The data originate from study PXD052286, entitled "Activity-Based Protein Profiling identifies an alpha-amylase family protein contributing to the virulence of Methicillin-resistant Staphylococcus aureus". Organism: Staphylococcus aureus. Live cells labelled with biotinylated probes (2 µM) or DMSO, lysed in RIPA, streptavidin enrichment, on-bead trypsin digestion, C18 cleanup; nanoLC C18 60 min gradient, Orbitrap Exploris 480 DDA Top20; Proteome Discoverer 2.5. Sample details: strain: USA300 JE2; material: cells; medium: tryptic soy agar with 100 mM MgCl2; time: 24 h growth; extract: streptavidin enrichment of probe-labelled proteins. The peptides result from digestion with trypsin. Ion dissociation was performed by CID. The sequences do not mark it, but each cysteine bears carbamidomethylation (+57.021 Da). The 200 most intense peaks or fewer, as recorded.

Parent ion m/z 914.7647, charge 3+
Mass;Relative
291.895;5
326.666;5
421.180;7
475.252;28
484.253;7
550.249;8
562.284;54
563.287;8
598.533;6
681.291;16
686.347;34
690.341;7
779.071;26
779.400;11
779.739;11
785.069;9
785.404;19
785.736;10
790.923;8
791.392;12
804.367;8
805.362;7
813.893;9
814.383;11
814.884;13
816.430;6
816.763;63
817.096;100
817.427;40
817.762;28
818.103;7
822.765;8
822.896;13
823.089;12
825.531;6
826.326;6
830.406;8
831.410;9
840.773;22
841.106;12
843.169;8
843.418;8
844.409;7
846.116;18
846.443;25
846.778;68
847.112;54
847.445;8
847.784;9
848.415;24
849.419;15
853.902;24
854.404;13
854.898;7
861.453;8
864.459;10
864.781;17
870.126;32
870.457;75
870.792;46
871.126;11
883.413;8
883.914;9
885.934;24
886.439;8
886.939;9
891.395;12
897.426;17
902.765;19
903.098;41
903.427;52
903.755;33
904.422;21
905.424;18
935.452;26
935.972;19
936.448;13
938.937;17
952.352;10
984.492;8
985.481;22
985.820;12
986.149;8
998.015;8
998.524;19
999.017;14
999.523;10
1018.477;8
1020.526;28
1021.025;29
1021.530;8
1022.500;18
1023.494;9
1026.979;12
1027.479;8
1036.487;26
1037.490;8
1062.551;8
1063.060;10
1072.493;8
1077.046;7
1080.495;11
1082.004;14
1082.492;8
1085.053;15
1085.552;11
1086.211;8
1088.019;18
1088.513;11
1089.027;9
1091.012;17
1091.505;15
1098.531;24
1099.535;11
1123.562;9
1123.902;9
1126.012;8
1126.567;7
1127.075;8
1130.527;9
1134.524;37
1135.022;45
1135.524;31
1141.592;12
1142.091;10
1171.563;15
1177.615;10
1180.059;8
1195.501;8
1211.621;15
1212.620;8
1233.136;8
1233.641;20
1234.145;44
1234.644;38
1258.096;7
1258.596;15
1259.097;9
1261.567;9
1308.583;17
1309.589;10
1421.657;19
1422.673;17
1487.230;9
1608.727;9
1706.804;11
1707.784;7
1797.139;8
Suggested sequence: TGYEVMDLDGNIIGEVTSGTQSPSSGK [99%]
Modifications: none
Elemental formula: C114H184N30O46S
Bonds covered: 13 of 26
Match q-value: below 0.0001
Protein's organism: Staphylococcus aureus
Precursor neutral mass: 2741.272 Da
What each peak is: 475.252 = y5; 562.284 = y6 +S; 690.341 = y7 +Q; 791.392 = y8 +T; 848.415 = y9 +G; 935.452 = y10 +S; 1036.487 = y11 +T; 831.410 = y17^2; 550.249 = b5; 681.291 = b6 +M; 1195.501 = b11; 1308.583 = b12 +I; 1421.657 = b13 +I; 1706.804 = b16 +GEV; 830.406 = y9-H2O; 1018.477 = y11-H2O; 822.896 = y17-NH3^2; 1022.500 = y21-H2O^2; 1088.019 = y22-H2O^2; 891.395 = b8-H2O; 563.287 = y6+i; 849.419 = y9+i; 936.448 = y10+i; 1037.490 = y11+i; 1088.513 = y22-H2O^2+i; 1309.589 = b12+i; 1422.673 = b13+i